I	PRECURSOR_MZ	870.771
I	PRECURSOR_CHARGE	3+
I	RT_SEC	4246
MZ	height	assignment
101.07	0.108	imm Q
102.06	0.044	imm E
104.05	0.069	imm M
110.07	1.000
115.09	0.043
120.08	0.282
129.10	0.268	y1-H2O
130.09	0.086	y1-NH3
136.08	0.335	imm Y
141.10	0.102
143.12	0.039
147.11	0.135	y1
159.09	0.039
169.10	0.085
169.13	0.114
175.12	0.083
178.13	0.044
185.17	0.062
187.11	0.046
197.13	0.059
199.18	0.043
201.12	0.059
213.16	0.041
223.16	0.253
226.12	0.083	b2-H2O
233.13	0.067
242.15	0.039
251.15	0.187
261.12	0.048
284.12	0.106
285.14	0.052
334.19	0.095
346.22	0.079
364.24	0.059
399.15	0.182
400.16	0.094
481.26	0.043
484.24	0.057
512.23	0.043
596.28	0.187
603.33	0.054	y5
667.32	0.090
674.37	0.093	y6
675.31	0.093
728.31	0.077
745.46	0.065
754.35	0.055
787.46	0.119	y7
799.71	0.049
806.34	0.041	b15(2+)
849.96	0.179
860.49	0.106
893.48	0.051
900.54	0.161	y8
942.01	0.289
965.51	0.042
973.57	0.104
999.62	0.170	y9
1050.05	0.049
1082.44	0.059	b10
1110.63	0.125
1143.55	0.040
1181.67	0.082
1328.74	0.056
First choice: DKPSYGM[Oxidation]ATDMQGNVVLLALDEVK
ID confidence: probable
Other candidates: DKPSYGMATDM[Oxidation]QGNVVLLALDEVK (outside chance)
Mods: oxidation on M7
Molecular formula: C112H184N28O39S2
Intensity explained: 26%
Backbone bonds with an ion: 7 of 23
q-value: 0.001
Observed mass: 2609.291 Da
Stretches of unproven order: D1-D10, M11-V15, L20-V23

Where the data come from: Protease for the digest: trypsin. Dissociation method: HCD.